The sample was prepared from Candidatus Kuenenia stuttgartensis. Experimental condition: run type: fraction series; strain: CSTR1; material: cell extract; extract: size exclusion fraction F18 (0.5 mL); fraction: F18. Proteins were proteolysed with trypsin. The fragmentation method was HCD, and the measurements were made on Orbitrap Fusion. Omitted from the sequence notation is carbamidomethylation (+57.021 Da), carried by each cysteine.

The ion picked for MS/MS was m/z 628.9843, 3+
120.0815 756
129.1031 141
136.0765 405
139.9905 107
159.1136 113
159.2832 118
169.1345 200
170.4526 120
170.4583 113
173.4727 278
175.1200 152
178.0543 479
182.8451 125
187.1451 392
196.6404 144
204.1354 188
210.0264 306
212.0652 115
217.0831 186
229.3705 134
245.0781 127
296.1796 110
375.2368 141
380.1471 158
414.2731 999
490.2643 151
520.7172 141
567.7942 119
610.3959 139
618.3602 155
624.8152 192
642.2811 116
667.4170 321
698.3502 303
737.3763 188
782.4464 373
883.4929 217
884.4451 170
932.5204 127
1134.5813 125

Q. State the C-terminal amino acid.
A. K, that is, lysine.

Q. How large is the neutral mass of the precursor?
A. M = (m/z − 1.00728) × 3 = 1883.931 Da.

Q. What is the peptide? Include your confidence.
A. VSEYYVNFTDGPVPLGK
P(correct): 99%

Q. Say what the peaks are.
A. {"y4": 414.2731, "immonium F": 120.0815, "immonium Y": 136.0765, "y8": 782.4464, "y7": 667.4170, "y9": 883.4929, "y2": 204.1354, "internal SE": 217.0831, "y16-18^2": 884.4451, "internal SEY": 380.1471, "y1-18": 129.1031, "y6": 610.3959, "b5": 642.2811, "y3^2": 159.1136}

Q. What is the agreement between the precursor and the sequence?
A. Since the calculated m/z is 628.9841, the error works out to +0.3 ppm.

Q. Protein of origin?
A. Exported protein (KsCSTR_21230, Q1Q303, Kuenenia stuttgartiensis), residues 116 to 132.